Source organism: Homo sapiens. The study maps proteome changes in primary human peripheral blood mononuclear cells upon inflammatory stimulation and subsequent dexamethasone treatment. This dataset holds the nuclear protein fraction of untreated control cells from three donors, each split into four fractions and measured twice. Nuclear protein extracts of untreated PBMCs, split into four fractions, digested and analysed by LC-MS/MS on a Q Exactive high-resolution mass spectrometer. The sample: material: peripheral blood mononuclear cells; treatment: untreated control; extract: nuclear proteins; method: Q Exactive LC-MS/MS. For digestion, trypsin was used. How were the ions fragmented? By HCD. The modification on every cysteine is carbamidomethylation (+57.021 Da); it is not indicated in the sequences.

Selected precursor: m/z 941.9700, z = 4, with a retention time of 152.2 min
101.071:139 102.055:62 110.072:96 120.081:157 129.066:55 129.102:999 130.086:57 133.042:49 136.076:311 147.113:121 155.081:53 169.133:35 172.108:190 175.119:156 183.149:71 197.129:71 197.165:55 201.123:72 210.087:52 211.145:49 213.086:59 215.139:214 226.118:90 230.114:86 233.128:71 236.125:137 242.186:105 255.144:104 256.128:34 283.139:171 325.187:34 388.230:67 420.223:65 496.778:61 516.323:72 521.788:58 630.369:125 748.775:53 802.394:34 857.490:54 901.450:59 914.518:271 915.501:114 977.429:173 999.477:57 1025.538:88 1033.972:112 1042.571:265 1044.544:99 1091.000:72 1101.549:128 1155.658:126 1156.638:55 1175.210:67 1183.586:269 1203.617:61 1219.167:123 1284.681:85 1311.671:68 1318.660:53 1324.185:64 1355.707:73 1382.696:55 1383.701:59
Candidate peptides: {"LKNSCISEEERDAYEELLTQAEIQGNINKVNR via the M+1 peak": "high, 90%"}
Modified residues: only the fixed ones
Formula: C157H259N47O58S
Calculated mass: 3762.8483 Da
Explained intensity: 32%
Bond coverage: 12 of 31
Source protein: Ras GTPase-activating-like protein IQGAP2 (IQGAP2, Q13576)
Location: 272-303
Species: Homo sapiens
Peak labels: 101.071 is immonium Q; 102.055 is immonium E; 133.042 is immonium C(cam); 136.076 is immonium Y; 175.119 is y1; 242.186 is b2; 388.230 is y3; 516.323 is y4; 521.788 is y9^2; 630.369 is y5; 857.490 is y7; 914.518 is y8; 977.429 is b16^2; 1025.538 is y9-NH3; 1033.972 is b17^2; 1042.571 is y9; 1155.658 is y10; 1284.681 is y11